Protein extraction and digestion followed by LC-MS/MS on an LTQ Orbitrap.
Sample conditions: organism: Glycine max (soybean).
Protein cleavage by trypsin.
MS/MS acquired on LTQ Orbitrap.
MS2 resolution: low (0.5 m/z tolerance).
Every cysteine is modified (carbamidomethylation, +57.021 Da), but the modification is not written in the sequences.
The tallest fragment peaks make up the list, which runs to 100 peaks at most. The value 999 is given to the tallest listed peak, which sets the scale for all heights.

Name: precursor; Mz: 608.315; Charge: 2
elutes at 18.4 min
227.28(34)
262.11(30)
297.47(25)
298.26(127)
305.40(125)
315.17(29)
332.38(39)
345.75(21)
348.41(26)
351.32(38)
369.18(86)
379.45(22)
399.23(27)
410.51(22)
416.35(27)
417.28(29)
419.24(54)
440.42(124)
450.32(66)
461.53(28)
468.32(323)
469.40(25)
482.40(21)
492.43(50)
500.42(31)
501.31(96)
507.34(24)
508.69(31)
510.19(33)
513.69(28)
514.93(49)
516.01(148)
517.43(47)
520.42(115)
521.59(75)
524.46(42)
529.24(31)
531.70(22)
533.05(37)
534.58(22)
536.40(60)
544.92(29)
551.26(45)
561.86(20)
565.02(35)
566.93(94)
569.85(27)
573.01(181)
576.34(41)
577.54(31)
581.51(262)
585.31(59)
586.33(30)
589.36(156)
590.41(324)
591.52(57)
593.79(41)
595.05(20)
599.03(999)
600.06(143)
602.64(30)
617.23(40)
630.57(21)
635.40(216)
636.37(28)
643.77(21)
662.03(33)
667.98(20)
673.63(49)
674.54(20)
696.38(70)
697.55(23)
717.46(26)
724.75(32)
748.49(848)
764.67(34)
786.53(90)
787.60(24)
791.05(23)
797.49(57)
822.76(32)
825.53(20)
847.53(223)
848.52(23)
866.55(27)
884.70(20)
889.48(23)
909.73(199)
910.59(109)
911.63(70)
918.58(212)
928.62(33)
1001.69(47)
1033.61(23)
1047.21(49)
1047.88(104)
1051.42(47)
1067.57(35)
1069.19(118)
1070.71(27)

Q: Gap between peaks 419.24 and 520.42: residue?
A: It works out to 101.18, which fits threonine (T) (residue mass 101.05).

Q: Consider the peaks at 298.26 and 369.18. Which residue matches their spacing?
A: The difference is 70.92, which corresponds to alanine (A), residue mass 71.04.

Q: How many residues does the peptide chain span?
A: Its length is 12 residues.

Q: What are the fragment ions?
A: {"y3+ +GQK": 332.38, "y4+ +S": 419.24, "y5+ +T": 520.42, "y6+ +D": 635.40, "y7+ +L": 748.49, "y8+ +V": 847.53, "y9+ +A": 918.58, "y11++ +PE": 573.01, "b3+ +APE": 298.26, "b4+ +A": 369.18, "b5+ +V": 468.32, "b6+ +L": 581.51, "b7+ +D": 696.38, "b8+ +T": 797.49, "b4-H2O+": 351.32, "b5-H2O+": 450.32, "b9-H2O+": 866.55, "a5+": 440.42, "precursor-H2O++": 599.03, "b5+ isotope": 469.40, "y6+ isotope": 636.37, "b7+ isotope": 697.55, "y8+ isotope": 848.52}

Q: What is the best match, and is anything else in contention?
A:
  APEAVLDTSGQK: confident, 99%

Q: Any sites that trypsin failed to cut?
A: No missed cleavages.

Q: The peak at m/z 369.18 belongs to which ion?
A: m/z 369.18 = b4+; the first 4 residues (APEA), charge 1+.